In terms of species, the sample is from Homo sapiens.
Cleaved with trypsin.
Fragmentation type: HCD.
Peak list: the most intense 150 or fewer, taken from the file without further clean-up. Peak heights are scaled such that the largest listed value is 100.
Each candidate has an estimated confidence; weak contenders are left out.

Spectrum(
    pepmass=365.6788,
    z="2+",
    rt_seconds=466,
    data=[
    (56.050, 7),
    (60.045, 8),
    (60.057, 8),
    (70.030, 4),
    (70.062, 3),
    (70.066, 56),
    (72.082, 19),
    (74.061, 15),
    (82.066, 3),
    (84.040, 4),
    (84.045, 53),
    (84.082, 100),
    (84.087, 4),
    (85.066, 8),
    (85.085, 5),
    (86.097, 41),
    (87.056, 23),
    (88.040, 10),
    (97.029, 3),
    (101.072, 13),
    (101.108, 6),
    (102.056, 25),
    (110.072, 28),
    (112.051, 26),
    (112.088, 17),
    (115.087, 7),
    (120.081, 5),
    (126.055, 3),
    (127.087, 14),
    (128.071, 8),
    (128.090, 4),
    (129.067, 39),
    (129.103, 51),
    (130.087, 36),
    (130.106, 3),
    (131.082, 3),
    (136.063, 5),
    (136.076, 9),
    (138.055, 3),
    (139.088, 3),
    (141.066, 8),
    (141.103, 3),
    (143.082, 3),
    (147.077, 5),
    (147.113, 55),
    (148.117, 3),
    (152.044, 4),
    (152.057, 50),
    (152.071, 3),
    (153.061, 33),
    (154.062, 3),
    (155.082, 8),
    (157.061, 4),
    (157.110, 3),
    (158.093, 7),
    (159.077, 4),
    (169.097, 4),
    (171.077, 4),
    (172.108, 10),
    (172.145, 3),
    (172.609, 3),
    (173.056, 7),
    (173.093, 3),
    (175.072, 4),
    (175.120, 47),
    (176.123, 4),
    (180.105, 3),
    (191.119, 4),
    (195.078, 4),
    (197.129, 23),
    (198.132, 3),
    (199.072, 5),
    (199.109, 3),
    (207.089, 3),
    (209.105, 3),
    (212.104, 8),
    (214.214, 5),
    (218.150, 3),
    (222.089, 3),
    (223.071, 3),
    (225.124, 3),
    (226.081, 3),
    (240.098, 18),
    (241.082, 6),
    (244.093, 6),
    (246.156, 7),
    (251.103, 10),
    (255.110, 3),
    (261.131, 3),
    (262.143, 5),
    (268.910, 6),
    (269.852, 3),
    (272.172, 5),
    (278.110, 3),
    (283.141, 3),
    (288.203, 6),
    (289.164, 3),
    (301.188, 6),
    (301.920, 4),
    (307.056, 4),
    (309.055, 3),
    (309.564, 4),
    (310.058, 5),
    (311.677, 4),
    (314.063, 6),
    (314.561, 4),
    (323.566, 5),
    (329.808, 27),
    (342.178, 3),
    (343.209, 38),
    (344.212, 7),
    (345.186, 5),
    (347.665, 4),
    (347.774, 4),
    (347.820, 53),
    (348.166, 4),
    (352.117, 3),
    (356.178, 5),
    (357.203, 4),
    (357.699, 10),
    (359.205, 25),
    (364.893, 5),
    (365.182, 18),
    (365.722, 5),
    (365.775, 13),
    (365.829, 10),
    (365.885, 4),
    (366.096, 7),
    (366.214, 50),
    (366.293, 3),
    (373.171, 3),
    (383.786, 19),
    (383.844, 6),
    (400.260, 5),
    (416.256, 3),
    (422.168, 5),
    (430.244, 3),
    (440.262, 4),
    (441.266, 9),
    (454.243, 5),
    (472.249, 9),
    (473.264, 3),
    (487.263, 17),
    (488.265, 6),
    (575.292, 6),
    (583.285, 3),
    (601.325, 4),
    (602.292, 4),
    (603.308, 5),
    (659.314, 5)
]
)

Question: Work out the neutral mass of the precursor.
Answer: 729.343 Da, found by subtracting 1.00728 from the m/z and multiplying the difference by 2.

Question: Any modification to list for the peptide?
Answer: Modifications to report: none.

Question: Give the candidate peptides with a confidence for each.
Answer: AGDGAPSR [confident, 99%]

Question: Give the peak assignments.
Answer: {"70.066": "immonium P", "175.120": "y1", "129.067": "b2", "359.205": "y3", "487.263": "y5", "112.088": "immonium R-NH3", "101.072": "a2", "88.040": "immonium D", "60.045": "immonium S", "158.093": "y1-NH3", "244.093": "b3", "488.265": "y5 M+1", "659.314": "y7", "602.292": "y6", "176.123": "y1 M+1", "157.110": "y1-H2O", "430.244": "y4", "342.178": "y3-NH3", "226.081": "b3-H2O"}

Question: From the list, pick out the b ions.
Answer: b2 and b3.